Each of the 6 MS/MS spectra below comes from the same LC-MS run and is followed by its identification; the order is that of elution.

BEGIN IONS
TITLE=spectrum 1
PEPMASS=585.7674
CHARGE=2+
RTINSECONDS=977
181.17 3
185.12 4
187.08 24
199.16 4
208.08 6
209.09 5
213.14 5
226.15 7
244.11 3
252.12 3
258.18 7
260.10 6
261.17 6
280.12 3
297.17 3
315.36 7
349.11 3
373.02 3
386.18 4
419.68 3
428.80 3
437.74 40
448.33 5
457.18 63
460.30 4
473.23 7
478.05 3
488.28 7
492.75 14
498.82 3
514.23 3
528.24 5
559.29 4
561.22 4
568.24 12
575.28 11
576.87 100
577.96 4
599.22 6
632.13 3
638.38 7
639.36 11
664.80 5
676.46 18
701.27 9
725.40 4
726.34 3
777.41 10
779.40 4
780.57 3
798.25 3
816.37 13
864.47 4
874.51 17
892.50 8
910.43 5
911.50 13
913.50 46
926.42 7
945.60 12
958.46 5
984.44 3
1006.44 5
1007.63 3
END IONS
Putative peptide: DAAPDGEEAPAK
ID confidence: confident
Ion assignments: 576.87 [parent-H2O²⁺] | 457.18 [y9²⁺] | 913.50 [y9] | 187.08 [b2] | 492.75 [y10²⁺] | 816.37 [y8] | 701.27 [y7] | 315.36 [y3] | 638.38 [b7-H2O] | 258.18 [b3] | 1006.44 [b11-H2O] | 386.18 [y4] | 984.44 [y10] | 1007.63 [b11-H2O+i]

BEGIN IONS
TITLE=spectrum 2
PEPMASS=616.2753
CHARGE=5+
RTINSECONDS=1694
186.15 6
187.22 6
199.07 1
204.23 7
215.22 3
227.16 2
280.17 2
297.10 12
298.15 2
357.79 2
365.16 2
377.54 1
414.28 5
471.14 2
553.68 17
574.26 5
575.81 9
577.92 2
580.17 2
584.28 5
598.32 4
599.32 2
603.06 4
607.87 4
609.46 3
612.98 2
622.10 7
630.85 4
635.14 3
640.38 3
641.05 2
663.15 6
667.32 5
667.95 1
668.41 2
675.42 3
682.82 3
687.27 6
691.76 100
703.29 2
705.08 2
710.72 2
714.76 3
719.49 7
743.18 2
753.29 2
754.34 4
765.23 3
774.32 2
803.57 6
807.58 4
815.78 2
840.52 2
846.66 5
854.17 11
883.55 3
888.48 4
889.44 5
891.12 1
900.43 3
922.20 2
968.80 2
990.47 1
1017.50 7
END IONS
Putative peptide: EGQPEEDGKEDLHEEVGKEDLHEEDGK
ID confidence: probable
Alternative assignments: EDLHEEVGKEDLHEEDGKEGQPEEDGK - unlikely
Ion assignments (best match): 297.10 [b3-H2O] | 204.23 [y2] | 186.15 [y2-H2O] | 807.58 [y14²⁺]

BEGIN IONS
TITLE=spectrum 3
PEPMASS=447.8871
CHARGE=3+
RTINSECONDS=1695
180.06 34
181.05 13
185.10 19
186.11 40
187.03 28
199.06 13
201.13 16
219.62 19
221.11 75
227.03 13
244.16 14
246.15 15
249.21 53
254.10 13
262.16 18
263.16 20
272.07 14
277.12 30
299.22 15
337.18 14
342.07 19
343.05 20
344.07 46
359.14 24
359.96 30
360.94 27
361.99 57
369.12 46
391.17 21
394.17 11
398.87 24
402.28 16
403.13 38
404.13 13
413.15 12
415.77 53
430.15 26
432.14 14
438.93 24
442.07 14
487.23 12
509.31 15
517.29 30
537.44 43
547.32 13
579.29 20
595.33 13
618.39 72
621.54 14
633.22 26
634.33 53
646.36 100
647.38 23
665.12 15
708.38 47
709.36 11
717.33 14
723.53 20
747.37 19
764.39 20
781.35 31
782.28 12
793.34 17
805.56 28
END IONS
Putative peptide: DRPPAPEDVSMK
ID confidence: probable
Ion assignments: 634.33 [b6] | 708.38 [y6] | 369.12 [b3] | 537.44 [b5] | 403.13 [y7²⁺] | 805.56 [y7] | 438.93 [y8²⁺] | 579.29 [y5] | 272.07 [b2] | 244.16 [a2] | 442.07 [parent-H2O³⁺] | 487.23 [y9²⁺] | 709.36 [y6+i]

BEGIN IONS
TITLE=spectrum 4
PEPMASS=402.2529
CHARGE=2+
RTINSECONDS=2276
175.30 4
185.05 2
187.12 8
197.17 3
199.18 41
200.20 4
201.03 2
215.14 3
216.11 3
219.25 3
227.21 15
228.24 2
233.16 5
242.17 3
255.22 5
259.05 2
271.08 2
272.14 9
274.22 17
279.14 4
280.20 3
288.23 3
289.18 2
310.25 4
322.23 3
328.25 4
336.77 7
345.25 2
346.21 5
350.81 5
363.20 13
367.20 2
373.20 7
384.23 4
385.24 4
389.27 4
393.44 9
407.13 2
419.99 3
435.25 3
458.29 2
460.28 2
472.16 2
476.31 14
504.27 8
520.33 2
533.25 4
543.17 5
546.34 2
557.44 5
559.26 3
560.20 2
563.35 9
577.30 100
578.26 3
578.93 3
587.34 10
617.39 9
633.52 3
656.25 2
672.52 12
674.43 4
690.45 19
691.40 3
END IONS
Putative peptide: LLTLSTR
ID confidence: probable
Ion assignments: 577.30 [y5] | 199.18 [a2] | 690.45 [y6] | 227.21 [b2] | 476.31 [y4] | 363.20 [y3] | 672.52 [y6-H2O] | 393.44 [parent-H2O²⁺] | 328.25 [b3] | 310.25 [b3-H2O] | 691.40 [y6+i] | 578.26 [y5+i] | 458.29 [y4-H2O] | 345.25 [y3-H2O]

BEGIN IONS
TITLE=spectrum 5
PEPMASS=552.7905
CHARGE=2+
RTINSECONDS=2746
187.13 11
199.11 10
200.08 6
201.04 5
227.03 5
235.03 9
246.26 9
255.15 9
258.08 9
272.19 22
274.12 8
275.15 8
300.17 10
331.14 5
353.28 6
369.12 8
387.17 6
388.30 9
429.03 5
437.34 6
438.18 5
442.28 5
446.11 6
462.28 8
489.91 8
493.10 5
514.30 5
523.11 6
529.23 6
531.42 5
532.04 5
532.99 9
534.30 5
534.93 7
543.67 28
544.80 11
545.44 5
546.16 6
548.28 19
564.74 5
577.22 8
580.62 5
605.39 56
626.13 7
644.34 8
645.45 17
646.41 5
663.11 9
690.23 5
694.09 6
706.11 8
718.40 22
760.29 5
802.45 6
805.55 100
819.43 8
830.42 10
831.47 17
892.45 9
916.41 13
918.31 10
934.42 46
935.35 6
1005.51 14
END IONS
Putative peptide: GLESLGC(cam)IQK
ID confidence: confident
Ion assignments: 805.55 [y7] | 605.39 [y5] | 934.42 [y8] | 543.67 [parent-H2O²⁺] | 272.19 [a3] | 718.40 [y6] | 548.28 [y4] | 916.41 [y8-H2O] | 830.42 [b8] | 300.17 [b3] | 258.08 [y2-NH3] | 388.30 [y3] | 275.15 [y2] | 369.12 [b4-H2O] | 935.35 [y8+i] | 387.17 [b4] | 802.45 [a8]

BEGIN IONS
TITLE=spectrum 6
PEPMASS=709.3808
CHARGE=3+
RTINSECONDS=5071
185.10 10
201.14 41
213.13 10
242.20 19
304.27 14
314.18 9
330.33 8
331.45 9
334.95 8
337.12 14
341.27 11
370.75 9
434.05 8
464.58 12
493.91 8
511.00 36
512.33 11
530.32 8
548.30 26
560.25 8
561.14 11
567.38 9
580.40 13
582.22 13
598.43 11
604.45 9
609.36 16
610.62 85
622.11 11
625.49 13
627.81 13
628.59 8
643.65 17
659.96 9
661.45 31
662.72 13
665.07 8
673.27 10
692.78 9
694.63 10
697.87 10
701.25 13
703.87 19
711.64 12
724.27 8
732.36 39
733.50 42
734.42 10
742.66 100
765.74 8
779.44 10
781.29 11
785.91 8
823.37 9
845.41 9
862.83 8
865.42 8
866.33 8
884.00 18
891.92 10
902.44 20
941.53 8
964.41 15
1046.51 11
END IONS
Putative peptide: TVLSELPPAATGSGLAINVC(cam)R
ID confidence: confident
Ion assignments: 742.66 [y15²⁺] | 733.50 [b16²⁺] | 201.14 [b2] | 732.36 [y6] | 661.45 [y5] | 548.30 [y4] | 902.44 [y8] | 512.33 [b5-H2O] | 1046.51 [y10] | 697.87 [b15²⁺] | 845.41 [y7] | 314.18 [b3] | 530.32 [b5] | 434.05 [y3] | 560.25 [b12-H2O²⁺] | 724.27 [b16-H2O²⁺]

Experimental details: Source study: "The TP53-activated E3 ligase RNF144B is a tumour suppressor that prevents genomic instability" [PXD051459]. The sample material stems from Mus musculus. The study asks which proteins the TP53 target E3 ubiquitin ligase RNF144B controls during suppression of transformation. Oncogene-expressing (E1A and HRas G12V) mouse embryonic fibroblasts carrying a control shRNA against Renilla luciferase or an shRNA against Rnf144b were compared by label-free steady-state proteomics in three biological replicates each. Sample details: material: oncogene-expressing (E1A, HRas G12V) mouse embryonic fibroblasts; genotype: control shRNA (Renilla); medium: DMEM with 10% FBS. The sample was digested using trypsin. The mass spectrometer used was Orbitrap Eclipse, with HCD as the fragmentation method. Expect fragment mass errors of up to 0.5 m/z.